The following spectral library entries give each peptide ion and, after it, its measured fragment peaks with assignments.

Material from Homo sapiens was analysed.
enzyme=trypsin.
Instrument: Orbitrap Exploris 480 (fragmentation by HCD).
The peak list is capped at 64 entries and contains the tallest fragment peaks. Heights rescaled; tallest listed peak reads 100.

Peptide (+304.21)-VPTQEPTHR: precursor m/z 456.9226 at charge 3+
110.071|26 [imm(H)]; 112.087|3 [imm(R-17)]; 115.086|3; 116.070|2; 125.107|3; 136.075|3; 153.102|3; 158.092|4 [y1-17]
171.113|5 [PT-28 internal]; 175.119|34 [y1]; 181.097|12 [PT-18 internal]; 188.647|4; 198.123|2; 199.107|2 [PT internal]; 201.098|4; 230.170|7
233.180|3; 241.081|3; 252.145|3; 255.642|8 [y4^2]; 258.108|3 [QE internal]; 278.692|6; 290.169|3; 292.689|5
295.150|5 [y2-17]; 301.203|4; 305.214|20 [cleaved tag]; 311.158|3 [y5-18^2]; 312.177|5 [y2]; 323.224|17; 364.250|3; 376.287|17 [a1]
388.287|2; 403.279|5; 404.282|100 [b1]; 413.225|9 [y3]; 442.273|6; 448.304|5; 451.319|16; 492.266|4 [y4-18]
493.251|5 [y4-17]; 510.277|55 [y4]; 548.371|3; 558.355|3; 584.372|13 [b3-18]; 602.381|12 [b3]; 605.370|2; 606.804|2
606.873|3; 607.376|3; 621.309|6 [y5-18]; 639.319|14 [y5]; 730.440|4 [b4]; 732.340|2; 734.467|2; 749.365|3 [y6-18]
750.351|9 [y6-17]; 751.491|7; 752.490|8; 755.501|6; 756.505|7; 757.509|12; 767.378|10 [y6]; 868.426|5 [y7]
Match confidence: 99%